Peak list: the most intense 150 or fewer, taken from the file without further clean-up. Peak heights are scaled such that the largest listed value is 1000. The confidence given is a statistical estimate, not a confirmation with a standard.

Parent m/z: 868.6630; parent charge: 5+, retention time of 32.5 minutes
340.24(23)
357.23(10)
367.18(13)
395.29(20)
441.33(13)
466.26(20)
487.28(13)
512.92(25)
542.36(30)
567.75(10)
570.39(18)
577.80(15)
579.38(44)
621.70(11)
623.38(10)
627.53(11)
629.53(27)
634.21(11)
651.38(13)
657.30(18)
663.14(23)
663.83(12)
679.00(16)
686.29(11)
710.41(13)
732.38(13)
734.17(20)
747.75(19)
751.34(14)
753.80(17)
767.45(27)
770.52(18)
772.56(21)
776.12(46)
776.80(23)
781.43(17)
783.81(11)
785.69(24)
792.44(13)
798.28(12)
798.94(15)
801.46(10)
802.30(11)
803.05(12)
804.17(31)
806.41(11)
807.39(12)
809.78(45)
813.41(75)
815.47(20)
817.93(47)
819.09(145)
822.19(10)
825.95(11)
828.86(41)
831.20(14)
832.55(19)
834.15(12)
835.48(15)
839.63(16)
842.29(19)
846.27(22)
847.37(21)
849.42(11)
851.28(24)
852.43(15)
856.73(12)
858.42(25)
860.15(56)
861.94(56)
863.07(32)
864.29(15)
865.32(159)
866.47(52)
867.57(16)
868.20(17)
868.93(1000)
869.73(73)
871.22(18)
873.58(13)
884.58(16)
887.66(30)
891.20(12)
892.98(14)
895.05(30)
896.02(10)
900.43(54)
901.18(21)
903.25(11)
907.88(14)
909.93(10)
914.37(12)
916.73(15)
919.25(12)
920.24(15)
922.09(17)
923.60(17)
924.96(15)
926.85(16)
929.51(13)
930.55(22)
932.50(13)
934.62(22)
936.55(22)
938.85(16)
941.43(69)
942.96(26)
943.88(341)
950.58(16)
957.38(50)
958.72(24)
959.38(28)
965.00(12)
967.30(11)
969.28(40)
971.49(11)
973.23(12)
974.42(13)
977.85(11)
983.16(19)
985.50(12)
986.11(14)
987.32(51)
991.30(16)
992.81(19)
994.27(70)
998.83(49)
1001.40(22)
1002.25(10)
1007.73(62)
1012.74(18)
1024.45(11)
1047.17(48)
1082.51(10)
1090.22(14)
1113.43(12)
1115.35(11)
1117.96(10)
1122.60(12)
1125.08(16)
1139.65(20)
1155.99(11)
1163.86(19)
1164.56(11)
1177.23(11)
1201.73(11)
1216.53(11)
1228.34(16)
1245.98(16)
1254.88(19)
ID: LSGHALPVVVVEHQYAVLTPNKTPGPTPAIIDHDSTFYVR [99%]
PTMs: none | Mass error: -0.3 ppm | Matched intensity: 25% | Bond coverage: 13 of 39 | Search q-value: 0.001 | Measured neutral mass: 4338.279 Da
Assigned peaks: y(7) 887.66, y(8) +H 1024.45, y(14)^2+ 817.93, y(16)^2+ +GP 895.05, y(17)^2+ +P 943.88, y(18)^2+ +T 994.27, y(21)^3+ +PNK 776.12, y(22)^3+ +T 809.78, b(4) 395.29, b(5) +A 466.26, b(6) +L 579.38, b(12) 1201.73, b(17)^2+ 900.43, b(18)^2+ +L 957.38, b(19)^2+ +T 1007.73, b(23)^3+ 819.09, p-18^5+ 865.32

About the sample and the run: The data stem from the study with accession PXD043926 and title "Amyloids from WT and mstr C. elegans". The sample was sourced from Caenorhabditis elegans. Sample conditions: strain: N2; genotype: wild type; material: whole worms; time: young adult; extract: amyloid enrichment (water-recovered, NaCl-precipitated insoluble fraction). Proteins were proteolysed with trypsin. Instrument and fragmentation method: Orbitrap Fusion Lumos, HCD. Fragments were measured at unit resolution, so match them within 0.5 m/z.